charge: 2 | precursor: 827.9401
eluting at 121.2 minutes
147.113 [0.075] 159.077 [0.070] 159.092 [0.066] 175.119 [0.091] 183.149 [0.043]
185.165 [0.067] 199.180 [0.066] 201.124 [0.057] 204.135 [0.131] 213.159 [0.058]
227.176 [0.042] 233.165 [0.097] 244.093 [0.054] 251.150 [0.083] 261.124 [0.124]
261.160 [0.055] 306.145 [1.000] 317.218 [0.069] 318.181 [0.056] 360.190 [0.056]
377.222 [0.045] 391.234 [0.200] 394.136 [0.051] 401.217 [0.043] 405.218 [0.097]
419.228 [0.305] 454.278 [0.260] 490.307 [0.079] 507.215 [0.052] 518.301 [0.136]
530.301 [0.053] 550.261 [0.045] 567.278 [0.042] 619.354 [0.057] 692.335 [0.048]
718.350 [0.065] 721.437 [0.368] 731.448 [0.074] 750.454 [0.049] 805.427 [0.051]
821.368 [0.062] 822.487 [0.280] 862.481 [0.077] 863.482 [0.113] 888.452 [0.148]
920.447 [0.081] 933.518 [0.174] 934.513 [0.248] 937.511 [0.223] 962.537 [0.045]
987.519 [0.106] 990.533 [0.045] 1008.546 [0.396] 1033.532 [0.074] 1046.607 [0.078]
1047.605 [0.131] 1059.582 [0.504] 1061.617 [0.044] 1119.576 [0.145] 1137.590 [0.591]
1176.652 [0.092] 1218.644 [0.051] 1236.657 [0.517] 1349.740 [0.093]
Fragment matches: y1 +K at 147.113; y2 +G at 204.135; y3 +I at 317.218; y4 +H at 454.278; y7 +PGI at 721.437; y8 +T at 822.487; y9 +D at 937.511; y10 +A at 1008.546; y11 +E at 1137.590; y12 +V at 1236.657; y13 +I at 1349.740; b2 +TG at 159.077; b3 +F at 306.145; b4 +I at 419.228; b5 +V at 518.301; y10-H2O at 990.533; y11-H2O at 1119.576; y12-H2O at 1218.644; b4-H2O at 401.217; a4 at 391.234; IV-CO internal at 185.165; IV internal at 213.159; FI-CO internal at 233.165; IH internal at 251.150; FI internal at 261.160; GFI internal at 318.181
Call: TGFIVEADTPGIHIGK
Estimated probability: 99%
Other contenders: none close
Modifications: none
Chemical formula: C75H119N19O23
Calculated monoisotopic mass: 1653.8726 Da
Error: -4.2 ppm
Share of listed intensity explained: 62%
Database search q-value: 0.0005
Source protein: Medium-chain specific acyl-CoA dehydrogenase, mitochondrial (Acadm, P08503)
Position in protein: 220-235
Taxon: Rattus norvegicus
Observed mass: 1653.866 Da
Cleavage: one end was not made by the enzyme

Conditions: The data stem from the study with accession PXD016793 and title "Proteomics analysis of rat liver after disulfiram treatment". Sample: Rattus norvegicus. Digest: trypsin. Instrument and fragmentation method: Q Exactive, HCD.